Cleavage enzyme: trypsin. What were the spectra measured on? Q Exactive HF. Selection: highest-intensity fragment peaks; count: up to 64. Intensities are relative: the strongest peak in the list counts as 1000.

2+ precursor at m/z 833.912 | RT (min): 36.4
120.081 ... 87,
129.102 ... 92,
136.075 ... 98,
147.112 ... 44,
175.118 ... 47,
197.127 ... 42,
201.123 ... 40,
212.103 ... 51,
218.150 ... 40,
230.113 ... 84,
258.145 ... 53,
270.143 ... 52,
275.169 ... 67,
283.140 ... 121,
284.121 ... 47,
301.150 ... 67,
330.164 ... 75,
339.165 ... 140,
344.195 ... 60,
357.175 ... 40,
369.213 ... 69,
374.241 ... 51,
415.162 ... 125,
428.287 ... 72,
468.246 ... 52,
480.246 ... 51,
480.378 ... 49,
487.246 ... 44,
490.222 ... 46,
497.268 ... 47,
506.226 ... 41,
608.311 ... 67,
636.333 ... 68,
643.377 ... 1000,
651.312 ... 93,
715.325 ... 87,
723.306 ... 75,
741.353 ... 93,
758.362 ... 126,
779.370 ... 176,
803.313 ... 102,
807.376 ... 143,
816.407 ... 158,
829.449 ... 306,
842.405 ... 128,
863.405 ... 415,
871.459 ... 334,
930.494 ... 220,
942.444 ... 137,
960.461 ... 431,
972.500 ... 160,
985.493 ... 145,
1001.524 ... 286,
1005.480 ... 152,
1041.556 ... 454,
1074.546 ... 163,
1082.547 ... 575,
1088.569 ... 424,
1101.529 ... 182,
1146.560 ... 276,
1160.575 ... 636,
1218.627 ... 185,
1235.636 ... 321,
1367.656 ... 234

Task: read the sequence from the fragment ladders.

The precursor at m/z 833.912, charge 2+, has a neutral mass of 1665.809 Da.

With water plus a proton (19.018) as the starting point, the y ladder from the C-terminus reads:
y1 147.112: +128.094 = K
y2 275.169: +128.057 = Q
y3 374.241: +99.072 = V
y 643.377: +269.136 = a gap of unknown composition
y 829.449: +186.072 = W
y 930.494: +101.045 = T
y 1001.524: +71.030 = A
y 1088.569: +87.045 = S
y 1235.636: +147.067 = F
End of the y ladder to MH+: 431.18 = a gap of unknown composition

The b-ion series, read from the N-terminus, with a start of 1.007 (one proton):
b2 230.113: +229.106 = tentatively Q + T, order unknown
b3 301.150: +71.037 = A

Joining the ladders at b 301.150 and y 1235.636: 131.04 = M

That gives <229.106>AMFSATW<269.136>VQK; these steps do not settle the rest.

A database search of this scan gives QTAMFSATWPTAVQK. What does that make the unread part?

QT weighs 229.106, for the gap of 229.106.
PTA weighs 269.138, for the gap of 269.136.
Calculated mass 1665.818 Da; observed 1665.809 Da.

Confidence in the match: 99%
Peak labels: 643.38 y6, 1088.57 y10, 1235.64 y11, 829.45 y7, 1001.52 y9, 930.49 y8, 1218.63 y11-NH3, 415.16 b4-NH3, 283.14 b3-H2O, 129.10 y1-H2O, 120.08 F immonium, 230.11 b2, 369.21 internal PTAV, 275.17 y2, 301.15 b3, 258.15 y2-NH3, 270.14 internal PTA, 374.24 y3, 212.10 b2-H2O, 284.12 b3-NH3, 497.27 internal PTAVQ, 147.11 y1